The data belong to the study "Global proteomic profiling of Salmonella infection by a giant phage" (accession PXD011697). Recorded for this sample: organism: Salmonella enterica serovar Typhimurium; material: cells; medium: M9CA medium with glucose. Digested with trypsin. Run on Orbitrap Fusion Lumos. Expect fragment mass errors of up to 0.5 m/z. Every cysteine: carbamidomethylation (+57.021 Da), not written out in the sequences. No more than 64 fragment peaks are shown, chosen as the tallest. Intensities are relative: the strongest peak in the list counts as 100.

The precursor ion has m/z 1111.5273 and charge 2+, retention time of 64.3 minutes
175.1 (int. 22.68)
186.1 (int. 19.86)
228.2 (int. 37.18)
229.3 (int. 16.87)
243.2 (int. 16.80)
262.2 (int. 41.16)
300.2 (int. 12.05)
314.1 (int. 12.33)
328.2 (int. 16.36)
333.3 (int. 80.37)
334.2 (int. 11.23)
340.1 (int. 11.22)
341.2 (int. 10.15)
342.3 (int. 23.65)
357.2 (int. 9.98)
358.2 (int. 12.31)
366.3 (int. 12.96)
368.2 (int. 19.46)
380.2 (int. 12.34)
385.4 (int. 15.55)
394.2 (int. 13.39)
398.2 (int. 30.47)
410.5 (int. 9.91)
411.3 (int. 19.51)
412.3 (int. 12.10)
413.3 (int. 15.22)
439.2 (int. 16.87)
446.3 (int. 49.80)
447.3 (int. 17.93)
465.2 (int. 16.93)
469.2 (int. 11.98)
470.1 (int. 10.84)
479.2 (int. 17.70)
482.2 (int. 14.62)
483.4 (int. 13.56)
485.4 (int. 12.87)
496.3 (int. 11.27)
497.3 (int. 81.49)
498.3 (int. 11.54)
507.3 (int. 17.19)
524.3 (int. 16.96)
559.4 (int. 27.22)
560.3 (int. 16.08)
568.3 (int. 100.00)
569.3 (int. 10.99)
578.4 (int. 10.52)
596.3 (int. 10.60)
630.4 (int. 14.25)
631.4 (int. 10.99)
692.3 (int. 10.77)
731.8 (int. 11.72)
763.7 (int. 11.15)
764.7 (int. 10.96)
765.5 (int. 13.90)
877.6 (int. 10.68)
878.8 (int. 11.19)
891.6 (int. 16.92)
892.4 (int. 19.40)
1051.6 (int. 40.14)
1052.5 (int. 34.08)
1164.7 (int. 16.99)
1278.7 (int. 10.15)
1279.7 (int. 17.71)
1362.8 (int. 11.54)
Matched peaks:
175.1 → y(1) +R
262.2 → y(2) +S
333.3 → y(3) +A
446.3 → y(4) +L
559.4 → y(5) +L
630.4 → y(6) +A
891.6 → y(8) +CT
1051.6 → y(9) +C
1164.7 → y(10) +L
1278.7 → y(11) +N
228.2 → b(2) +IN
342.3 → b(3) +N
413.3 → b(4) +A
524.3 → b(6)-NH3
447.3 → y(4)+i
1052.5 → y(9)+i
Proposed peptide: INNAGAANAM(ox)NLCCTALLASR
Match confidence: near certain, 99%
Modified residues: oxidation on M10; Monoisotopic mass: 2221.0402 Da; Mass error: -0.1 ppm; Explained intensity: 36%; Bond coverage: 13 of 20; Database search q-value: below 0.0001; Measured neutral mass: 2221.040 Da; Residues the ladder does not order: I1-N2, G5-M10, C14-T15